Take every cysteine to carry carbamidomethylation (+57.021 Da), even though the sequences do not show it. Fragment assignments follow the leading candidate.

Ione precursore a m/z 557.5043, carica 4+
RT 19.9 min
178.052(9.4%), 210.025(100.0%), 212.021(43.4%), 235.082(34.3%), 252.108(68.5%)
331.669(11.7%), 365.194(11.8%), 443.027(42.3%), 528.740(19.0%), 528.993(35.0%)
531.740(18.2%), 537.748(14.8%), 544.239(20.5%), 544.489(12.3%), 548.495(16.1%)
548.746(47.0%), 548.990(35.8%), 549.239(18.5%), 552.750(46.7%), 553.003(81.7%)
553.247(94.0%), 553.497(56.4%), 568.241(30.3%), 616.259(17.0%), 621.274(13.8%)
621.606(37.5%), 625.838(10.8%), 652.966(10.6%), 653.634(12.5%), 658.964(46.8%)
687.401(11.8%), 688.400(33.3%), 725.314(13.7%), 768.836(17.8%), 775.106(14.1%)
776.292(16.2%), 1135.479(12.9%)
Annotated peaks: y5 (616.259), y6 +C (776.292), y9 +PYV (1135.479), y9^2+ (568.241), y12^2+ +GEK (725.314), y13^2+ +S (768.836), y16^3+ +STH (621.274), y17^3+ +L (658.964), y18^4+ +H (528.740), b2 +NH (252.108), b3 +L (365.194), b2-NH3 (235.082), b10-NH3^2+ (537.748), p-H2O^4+ (552.750), p-NH3^4+ (553.003), y18^4+ isotope (528.993), y16^3+ isotope (621.606)
Putative IDs:
#1 NHLSTHSGEKPYVCSHCGR as its M+1 isotope [90%]
Formula: C91H140N32O30S2
Monoisotopic mass: 2224.9855 Da
Share of listed intensity explained: 46%
Backbone bonds with an ion: 8 of 18
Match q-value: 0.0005
Protein match: Zinc finger protein 589 (ZNF589, Q86UQ0)
Protein positions: 293-311
Protein's organism: Homo sapiens
Precursor neutral mass: 2225.988 Da (M+1 peak)

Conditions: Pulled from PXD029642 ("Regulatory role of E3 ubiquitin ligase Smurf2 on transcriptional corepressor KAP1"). Organism(s): Homo sapiens. Conditions of this sample: strain: HEK293T; material: cells; genotype: FLAG-KAP1 overexpression. The digest was prepared with trypsin. Fragmentation by HCD; spectra measured on Q Exactive.